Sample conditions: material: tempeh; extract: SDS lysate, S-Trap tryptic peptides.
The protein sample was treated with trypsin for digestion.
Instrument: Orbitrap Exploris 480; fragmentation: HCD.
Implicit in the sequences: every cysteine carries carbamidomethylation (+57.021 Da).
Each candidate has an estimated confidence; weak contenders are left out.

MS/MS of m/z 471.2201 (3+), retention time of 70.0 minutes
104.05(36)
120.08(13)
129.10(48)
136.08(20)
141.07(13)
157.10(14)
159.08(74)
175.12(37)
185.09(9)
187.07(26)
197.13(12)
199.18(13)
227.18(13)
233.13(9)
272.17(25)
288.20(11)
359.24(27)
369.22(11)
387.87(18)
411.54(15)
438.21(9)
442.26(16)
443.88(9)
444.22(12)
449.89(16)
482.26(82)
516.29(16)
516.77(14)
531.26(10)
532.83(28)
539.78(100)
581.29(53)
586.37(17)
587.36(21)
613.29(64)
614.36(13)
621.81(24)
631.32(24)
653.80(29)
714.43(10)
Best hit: DAM[Oxidation]DGWFRLER, 90%
Modified residues: oxidation on M3; Formula: C61H90N18O19S; Explained intensity: 51%; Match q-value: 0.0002; Precursor neutral mass: 1410.638 Da; Order taken from the database: D1-A2, G5-E10
Identified fragments: 104.05 immonium M, 120.08 immonium F, 159.08 a2, 175.12 y1, 187.07 b2, 449.89 parent-CH4SO+++, 482.26 y7++, 531.26 y8-NH3++, 539.78 y8++, 581.29 y9-CH4SO++, 613.29 y9++